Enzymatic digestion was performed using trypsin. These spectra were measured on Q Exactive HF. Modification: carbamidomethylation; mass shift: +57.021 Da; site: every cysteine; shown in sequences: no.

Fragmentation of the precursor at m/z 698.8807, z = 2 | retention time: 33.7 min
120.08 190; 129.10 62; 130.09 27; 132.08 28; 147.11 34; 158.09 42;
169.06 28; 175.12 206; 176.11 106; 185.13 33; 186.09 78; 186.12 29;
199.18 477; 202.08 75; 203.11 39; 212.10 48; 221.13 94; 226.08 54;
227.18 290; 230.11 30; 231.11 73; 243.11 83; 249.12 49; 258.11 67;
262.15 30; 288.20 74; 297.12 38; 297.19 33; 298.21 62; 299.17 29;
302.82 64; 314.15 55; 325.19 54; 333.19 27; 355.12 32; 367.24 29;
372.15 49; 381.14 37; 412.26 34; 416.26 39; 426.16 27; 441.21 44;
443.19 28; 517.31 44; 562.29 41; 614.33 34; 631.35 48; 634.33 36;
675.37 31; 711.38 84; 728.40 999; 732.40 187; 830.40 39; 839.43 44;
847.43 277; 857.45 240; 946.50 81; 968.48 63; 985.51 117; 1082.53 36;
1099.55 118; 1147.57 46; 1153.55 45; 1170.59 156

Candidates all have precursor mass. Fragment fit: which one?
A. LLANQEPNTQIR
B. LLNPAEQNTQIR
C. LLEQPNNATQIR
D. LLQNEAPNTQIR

Result: A, LLANQEPNTQIR. Matched b and y ions per candidate: 13 for A, 7 for B, 6 for C and 8 for D.

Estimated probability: 0.99
Labelled peaks:
| m/z | ion |
|---|---|
| 158.09 | y1-NH3 |
| 175.12 | y1 |
| 185.13 | internal LA |
| 186.09 | internal AN |
| 199.18 | a2 |
| 212.10 | internal PN |
| 227.18 | b2 |
| 230.11 | internal TQ |
| 243.11 | internal NQ |
| 258.11 | internal QE |
| 288.20 | y2 |
| 298.21 | b3 |
| 299.17 | internal LAN |
| 314.15 | internal ANQ |
| 372.15 | internal NQE |
| 412.26 | b4 |
| 416.26 | y3 |
| 441.21 | internal PNTQ |
| 443.19 | internal ANQE |
| 517.31 | y4 |
| 614.33 | y5-NH3 |
| 631.35 | y5 |
| 711.38 | y6-NH3 |
| 728.40 | y6 |
| 839.43 | y7-H2O |
| 857.45 | y7 |
| 968.48 | y8-NH3 |
| 985.51 | y8 |
| 1082.53 | y9-NH3 |
| 1099.55 | y9 |
| 1153.55 | y10-NH3 |
| 1170.59 | y10 |